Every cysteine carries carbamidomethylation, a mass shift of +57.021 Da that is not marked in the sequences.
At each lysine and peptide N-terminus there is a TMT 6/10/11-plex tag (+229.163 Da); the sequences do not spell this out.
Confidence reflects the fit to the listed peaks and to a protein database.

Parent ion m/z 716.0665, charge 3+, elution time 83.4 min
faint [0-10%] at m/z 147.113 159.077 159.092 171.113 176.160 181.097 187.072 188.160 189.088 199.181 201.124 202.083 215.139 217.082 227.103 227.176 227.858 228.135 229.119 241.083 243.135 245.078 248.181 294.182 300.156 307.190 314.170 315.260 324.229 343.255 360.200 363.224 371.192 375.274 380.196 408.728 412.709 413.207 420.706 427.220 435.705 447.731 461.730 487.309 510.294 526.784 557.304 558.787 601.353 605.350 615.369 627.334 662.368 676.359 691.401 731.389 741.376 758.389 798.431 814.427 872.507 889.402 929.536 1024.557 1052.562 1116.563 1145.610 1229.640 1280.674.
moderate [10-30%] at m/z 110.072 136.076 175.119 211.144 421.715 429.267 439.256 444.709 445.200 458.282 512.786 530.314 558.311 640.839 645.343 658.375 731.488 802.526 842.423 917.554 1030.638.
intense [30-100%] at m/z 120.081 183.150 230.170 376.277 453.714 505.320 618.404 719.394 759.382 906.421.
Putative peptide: AQESNM(+15.99)PLLDAILEK
Estimated confidence: almost certain
Other candidates: -
Elemental formula: C88[13C]8H162N20[15N]2O30S
Mass error: +0.9 ppm
Share of listed intensity explained: 48%
Cleavages seen: 12 of 14
Order not shown by the fragments: A1-Q2, P7-L8
Fragment assignments: y1 at 376.277, y2 at 505.320, y3 at 618.404, y4 at 731.488, y5 at 802.526, y6 at 917.554, y7 at 1030.638, b2 at 429.267, b3 at 558.311, b4 at 645.343, b5 at 759.382, b6 at 906.421, b8 at 1116.563, b9 at 1229.640, y2-H2O at 487.309, b4-H2O at 627.334, b5-H2O at 741.376, b6-CH4SO at 842.423, b6-NH3 at 889.402, b8-CH4SO at 1052.562, b10-CH4SO at 1280.674, a3 at 530.314, a5 at 731.389, int LDA at 300.156, int PLL at 324.229, int PLLD at 439.256, int PLLDA at 510.294, tag ion at 230.170

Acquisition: The sample derives from Drosophila melanogaster. Conditions of this sample: extract: iPOND streptavidin pull-down of EdU-labelled nascent chromatin; multiplexed conditions: EdU pulse and thymidine chase replicates. Proteins were cut into peptides with trypsin. Precursors were fragmented using HCD.